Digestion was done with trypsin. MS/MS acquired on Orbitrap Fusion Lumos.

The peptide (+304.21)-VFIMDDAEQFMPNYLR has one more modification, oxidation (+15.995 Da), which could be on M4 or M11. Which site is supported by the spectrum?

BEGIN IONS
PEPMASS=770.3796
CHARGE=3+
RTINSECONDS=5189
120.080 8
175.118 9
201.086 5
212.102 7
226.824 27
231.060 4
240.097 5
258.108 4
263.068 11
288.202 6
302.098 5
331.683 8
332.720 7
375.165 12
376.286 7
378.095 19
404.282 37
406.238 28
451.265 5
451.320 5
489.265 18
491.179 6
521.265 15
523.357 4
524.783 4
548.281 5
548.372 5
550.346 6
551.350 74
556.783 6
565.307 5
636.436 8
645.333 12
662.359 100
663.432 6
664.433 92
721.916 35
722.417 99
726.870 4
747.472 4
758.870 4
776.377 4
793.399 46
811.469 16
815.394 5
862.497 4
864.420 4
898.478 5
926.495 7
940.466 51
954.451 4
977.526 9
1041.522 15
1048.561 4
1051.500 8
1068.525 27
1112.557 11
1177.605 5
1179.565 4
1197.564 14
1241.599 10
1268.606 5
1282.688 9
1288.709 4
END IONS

The site turns out to be M4: (+304.21)-VFIM(+15.99)DDAEQFMPNYLR. Modification at M4 explains y6 at 793.399, y7 at 940.466 and y8 at 1068.525; modification at M11 does not.

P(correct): 0.99
Annotation: y1 175.118 | y2 288.202 | y3 451.265 | y4 565.307 | y5 662.359 | y5²⁺ 331.683 | y6 793.399 | y7 940.466 | y8 1068.525 | y9 1197.564 | y10 1268.606 | b1 404.282 | b2 551.350 | b3 664.433 | b4 811.469 | b5 926.495 | b6 1041.522 | b7 1112.557 | b8 1241.599 | y4-NH3 548.281 | y5-NH3 645.333 | y6-NH3 776.377 | y8-NH3 1051.500 | y9-H2O 1179.565 | b4-CH4SO 747.472 | b5-CH4SO 862.497 | b6-CH4SO 977.526 | b7-CH4SO 1048.561 | b8-CH4SO 1177.605 | a1 376.286 | a2 523.357 | a3 636.436 | internal AE 201.086 | internal PN 212.102 | internal DD 231.060 | internal EQ-H2O 240.097 | internal EQ 258.108 | internal M(+15.99)D 263.068 | internal DDA 302.098 | internal PNY 375.165 | internal M(+15.99)DD 378.095 | internal IM(+15.99)DD 491.179 | imm. F 120.080